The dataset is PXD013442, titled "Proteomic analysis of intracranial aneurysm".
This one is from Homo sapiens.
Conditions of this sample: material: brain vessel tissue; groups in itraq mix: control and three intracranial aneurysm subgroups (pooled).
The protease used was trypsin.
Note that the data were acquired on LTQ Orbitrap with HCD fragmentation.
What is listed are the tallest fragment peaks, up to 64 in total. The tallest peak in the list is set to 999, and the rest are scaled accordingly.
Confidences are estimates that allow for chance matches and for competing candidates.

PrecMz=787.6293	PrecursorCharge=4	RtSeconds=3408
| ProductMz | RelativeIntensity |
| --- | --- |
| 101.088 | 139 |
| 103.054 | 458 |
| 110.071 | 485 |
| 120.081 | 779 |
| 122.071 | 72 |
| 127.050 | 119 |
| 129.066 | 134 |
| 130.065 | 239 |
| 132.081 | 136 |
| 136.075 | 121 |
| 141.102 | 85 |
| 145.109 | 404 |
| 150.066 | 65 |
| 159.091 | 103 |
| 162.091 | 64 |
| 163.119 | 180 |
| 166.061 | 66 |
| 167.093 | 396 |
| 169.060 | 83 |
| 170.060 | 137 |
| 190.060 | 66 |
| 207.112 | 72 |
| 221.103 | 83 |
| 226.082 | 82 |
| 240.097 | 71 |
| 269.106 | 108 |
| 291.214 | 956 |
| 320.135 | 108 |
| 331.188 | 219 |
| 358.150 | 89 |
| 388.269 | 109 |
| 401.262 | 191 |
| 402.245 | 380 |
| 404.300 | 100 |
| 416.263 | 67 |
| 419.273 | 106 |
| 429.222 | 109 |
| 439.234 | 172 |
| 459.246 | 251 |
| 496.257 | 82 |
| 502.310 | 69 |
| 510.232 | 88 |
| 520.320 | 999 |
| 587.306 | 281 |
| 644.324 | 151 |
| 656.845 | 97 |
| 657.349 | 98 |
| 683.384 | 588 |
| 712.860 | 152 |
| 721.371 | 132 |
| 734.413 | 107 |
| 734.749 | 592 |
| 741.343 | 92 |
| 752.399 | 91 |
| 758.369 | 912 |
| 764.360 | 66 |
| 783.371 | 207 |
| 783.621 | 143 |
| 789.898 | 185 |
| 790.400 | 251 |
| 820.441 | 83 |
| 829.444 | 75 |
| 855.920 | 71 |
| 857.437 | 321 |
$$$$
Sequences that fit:
1. [iTRAQ4plex]-WQEGNVFSC[Carbamidomethyl]SVMHEALHNH[Carbamidomethyl]YTQK[iTRAQ4plex] - 0.15
2. [iTRAQ4plex]-WQEGNVFSC[Carbamidomethyl]SVMHEALH[Carbamidomethyl]NHYTQK[iTRAQ4plex] - 0.15
Precursor neutral mass: 3146.488 Da
Fragment assignments under the best match: 291.21 y1; 419.27 y2; 520.32 y3; 683.38 y4; 439.23 y5^2; 496.26 y6^2; 656.85 y9^2; 721.37 y10^2; 789.90 y11^2; 331.19 b1; 459.25 b2; 401.26 y2-18; 402.25 y2-17; 502.31 y3-18; 712.86 y10-17^2; 741.34 b5-18; 783.37 parent-17^4; 269.11 MH internal; 358.15 H[Carbamidomethyl]Y internal; 110.07 H immonium; 120.08 F immonium; 136.08 Y immonium; 159.09 W immonium; 145.11 whole tag; 657.35 y9^2 isotope; 783.62 parent-17^4 isotope; 790.40 y11^2 isotope